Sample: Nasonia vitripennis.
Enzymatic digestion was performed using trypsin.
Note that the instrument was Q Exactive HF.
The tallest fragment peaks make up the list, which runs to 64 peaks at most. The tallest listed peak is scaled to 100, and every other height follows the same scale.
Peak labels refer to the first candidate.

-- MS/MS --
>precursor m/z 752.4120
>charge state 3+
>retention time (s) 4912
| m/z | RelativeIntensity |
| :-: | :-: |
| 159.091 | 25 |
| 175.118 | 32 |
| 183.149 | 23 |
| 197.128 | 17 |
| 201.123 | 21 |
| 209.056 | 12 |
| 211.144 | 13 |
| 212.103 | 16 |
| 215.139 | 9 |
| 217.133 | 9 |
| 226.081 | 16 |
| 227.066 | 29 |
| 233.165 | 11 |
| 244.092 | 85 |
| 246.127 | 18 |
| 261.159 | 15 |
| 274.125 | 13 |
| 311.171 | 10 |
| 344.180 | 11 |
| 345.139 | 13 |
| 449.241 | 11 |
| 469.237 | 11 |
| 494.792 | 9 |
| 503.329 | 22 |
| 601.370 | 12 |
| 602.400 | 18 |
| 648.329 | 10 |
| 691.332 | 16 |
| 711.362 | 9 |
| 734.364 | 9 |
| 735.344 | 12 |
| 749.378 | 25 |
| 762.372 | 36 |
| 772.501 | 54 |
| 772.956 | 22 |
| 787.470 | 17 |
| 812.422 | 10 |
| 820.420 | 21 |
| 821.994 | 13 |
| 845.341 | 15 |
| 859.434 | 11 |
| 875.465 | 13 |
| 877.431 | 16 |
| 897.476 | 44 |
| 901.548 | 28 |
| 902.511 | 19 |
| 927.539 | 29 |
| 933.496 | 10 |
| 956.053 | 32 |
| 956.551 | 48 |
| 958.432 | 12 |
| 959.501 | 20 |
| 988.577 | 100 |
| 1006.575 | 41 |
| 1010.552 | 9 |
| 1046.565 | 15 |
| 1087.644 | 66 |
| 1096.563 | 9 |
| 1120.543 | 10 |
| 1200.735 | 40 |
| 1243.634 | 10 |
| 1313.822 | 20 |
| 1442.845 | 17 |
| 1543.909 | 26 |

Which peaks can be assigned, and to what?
{"y9": 988.58, "b2": 244.09, "y10": 1087.64, "y7": 772.50, "y18++ iso1": 956.55, "y19++": 1006.58, "y11": 1200.74, "y18++": 956.05, "y1": 175.12, "y17++": 927.54, "b2-NH3": 227.07, "y8": 901.55, "y14": 1543.91, "y4": 503.33, "int(VT)": 201.12, "y12": 1313.82, "y5": 602.40, "y13": 1442.85, "int(PN)": 212.10, "b2-H2O": 226.08, "b3": 345.14, "y15++": 821.99, "int(TEL)": 344.18, "int(PNV)": 311.17, "y9++": 494.79}

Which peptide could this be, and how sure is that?
DQTGPNVTELLVSEGLVTVKR
Assignment confidence: 0.99

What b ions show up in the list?
b2 and b3.

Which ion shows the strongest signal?
You are looking at y9 at m/z 988.577, which corresponds to the last 9 residues (SEGLVTVKR), charge 1+.